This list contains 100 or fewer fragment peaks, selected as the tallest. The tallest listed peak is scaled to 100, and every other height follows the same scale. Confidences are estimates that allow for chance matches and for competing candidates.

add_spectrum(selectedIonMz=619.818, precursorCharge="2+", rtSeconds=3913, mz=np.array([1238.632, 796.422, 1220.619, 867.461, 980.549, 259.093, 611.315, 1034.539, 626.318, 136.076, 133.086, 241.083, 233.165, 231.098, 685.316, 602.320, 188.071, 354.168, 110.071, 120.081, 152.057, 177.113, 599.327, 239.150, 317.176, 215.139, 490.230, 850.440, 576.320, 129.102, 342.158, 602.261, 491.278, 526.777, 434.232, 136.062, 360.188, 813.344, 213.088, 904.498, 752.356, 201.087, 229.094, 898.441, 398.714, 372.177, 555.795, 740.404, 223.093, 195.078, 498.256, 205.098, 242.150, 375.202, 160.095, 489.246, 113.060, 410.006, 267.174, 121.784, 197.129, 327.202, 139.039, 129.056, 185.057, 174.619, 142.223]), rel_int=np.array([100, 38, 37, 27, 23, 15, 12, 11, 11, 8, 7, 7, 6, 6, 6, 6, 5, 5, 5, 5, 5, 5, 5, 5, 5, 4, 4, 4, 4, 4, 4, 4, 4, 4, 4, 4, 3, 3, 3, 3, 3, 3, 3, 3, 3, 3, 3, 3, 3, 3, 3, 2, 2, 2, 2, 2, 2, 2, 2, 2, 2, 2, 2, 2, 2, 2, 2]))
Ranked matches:
1. EELAGLQRHW (prob. 0.99)
Mods: none
Matched intensity: 56%
Cleavages seen: 7 of 9
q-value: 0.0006
Neutral mass: 1237.621 Da
Annotation: immonium H 110.071, y1+ 205.098, a2+ 231.098, b2-H2O+ 241.083, internal LAG 242.150, b2+ 259.093, y2+ 342.158, b3-H2O+ 354.168, b3+ 372.177, y6++ 398.714, y7++ 434.232, y3+ 498.256, y4+ 626.318, y6+ 796.422, y7-NH3+ 850.440, y7+ 867.461, y8+ 980.549, b9+ 1034.539, prec+ 1238.632

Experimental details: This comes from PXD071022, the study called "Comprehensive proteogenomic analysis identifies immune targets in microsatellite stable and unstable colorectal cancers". Sample origin: Homo sapiens. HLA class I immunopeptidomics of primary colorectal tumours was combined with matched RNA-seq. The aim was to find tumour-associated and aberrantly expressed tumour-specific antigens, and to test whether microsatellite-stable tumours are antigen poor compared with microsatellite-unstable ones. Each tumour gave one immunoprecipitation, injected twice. Recorded for this sample: material: primary tumor tissue (colon); clinical group: colorectal adenocarcinoma; extract: HLA class I peptides (W6/32 immunoprecipitation). Keep in mind that nobody digested this sample with a protease before measuring it. The instrument in this experiment was Orbitrap Ascend.